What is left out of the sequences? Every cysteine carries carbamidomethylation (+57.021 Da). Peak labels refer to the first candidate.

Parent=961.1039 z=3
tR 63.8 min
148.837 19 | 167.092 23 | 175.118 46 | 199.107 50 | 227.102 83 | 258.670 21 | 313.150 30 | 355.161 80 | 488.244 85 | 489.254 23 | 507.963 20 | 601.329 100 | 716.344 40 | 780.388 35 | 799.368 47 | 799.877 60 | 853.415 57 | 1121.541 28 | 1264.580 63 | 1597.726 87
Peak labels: y1 175.12, a2 199.11, b2 227.10, internal PTN 313.15, b3 355.16, y4 488.24, y5 601.33, b7 780.39, y15++ 799.37, y7 853.42, b15 1597.73
Possible peptides:
#1 PEQPTNIATTCAPESSSGSLHDLPSER	0.90
Calculated mass: 2880.3196 Da; Precursor error: -10.3 ppm; Intensity explained: 70%; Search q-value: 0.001; Cleavage: one end was not made by the enzyme; Order not shown by the fragments: P1-E2, P4-I7, A8-A12, P13-S15, S16-L20, H21-D22, P24-E26

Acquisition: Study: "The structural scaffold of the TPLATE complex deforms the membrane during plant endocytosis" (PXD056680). Sample organism: Arabidopsis thaliana. The study determines the structure and flexibility of the plant TPLATE endocytic complex by integrative structural approaches including crosslinking mass spectrometry. Proteins were cut into peptides with trypsin.